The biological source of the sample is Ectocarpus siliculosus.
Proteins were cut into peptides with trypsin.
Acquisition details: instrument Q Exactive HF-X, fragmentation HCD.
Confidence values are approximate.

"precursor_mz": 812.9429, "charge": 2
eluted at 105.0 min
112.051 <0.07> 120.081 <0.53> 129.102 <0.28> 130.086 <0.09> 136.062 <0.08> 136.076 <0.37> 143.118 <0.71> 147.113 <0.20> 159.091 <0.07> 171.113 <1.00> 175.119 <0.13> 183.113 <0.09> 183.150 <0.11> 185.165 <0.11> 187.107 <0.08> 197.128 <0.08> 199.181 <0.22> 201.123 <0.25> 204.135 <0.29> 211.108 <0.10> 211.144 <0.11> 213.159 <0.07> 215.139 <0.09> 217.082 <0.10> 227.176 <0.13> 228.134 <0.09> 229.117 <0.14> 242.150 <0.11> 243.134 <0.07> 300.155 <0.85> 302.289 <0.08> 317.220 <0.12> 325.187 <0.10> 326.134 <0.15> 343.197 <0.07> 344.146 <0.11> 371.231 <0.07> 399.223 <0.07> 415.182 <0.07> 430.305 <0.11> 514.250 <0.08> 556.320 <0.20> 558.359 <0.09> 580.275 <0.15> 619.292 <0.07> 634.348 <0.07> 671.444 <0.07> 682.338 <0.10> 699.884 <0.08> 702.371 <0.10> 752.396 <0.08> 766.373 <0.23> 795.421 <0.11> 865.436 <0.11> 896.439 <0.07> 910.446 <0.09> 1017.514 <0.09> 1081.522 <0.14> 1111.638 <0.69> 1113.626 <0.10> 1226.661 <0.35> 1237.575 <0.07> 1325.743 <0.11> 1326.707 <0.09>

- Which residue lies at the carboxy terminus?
  Lysine, i.e. K.

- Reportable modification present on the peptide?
  The answer is no.

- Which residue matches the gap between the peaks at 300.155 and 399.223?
  gap=99.068; residue=valine (V); residue mass=99.068

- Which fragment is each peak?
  {"147.113": "y1", "204.135": "y2", "317.220": "y3", "430.305": "y4", "558.359": "y5", "671.444": "y6", "1111.638": "y10", "556.320": "y10++", "1226.661": "y11", "1325.743": "y12", "171.113": "b2", "300.155": "b3", "399.223": "b4", "514.250": "b5", "129.102": "y1-H2O", "130.086": "y1-NH3", "187.107": "y2-NH3", "143.118": "a2", "371.231": "a4", "199.181": "int(LL-CO)", "201.123": "int(EV-CO)", "211.108": "int(EV-H2O)", "215.139": "int(LE-CO)", "227.176": "int(LL)", "229.117": "int(EV)", "242.150": "int(LQ)", "243.134": "int(LE)", "326.134": "int(EVD-H2O)", "344.146": "int(EVD)", "682.338": "int(PDDLLQ)"}

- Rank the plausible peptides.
  * GLEVDPDDLLQLLGK (secure, 99%)